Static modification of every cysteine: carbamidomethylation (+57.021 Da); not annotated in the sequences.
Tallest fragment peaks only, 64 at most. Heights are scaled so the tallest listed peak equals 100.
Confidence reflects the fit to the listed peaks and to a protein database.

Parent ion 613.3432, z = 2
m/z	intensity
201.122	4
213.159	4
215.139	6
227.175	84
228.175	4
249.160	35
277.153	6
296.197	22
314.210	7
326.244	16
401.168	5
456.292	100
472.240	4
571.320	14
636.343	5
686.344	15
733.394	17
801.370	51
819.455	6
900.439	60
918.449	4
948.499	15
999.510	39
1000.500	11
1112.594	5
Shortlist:
* VLLVDDEPGIR, probability 0.99
Mods: none | Formula: C54H92N14O18 | Error: +0.4 ppm | Matched intensity: 30% | Neutral mass: 1224.672 Da | Order taken from the database: V1-L2, E7-R11
Peak assignments:
| m/z | ion |
|---|---|
| 213.16 | b2 |
| 326.24 | b3 |
| 571.32 | y5 |
| 686.34 | y6 |
| 801.37 | y7 |
| 900.44 | y8 |

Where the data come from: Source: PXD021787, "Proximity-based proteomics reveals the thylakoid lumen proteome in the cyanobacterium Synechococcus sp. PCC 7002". Species in the dataset: Synechococcus sp. and Picosynechococcus sp. PCC 7002. Sample details: strain: PCC 7002; material: cells; medium: A+ medium, 37 °C, continuous light; treatment: biotin-phenol 2.5 mM 30 min then H2O2 10 mM 1 min (APEX2 labelling); extract: streptavidin enrichment of biotinylated proteins, on-bead trypsin digest. For digestion, trypsin was used. The measurements were made on Q Exactive HF-X. Fragments with a clear isotope pattern were recalculated as singly charged ions.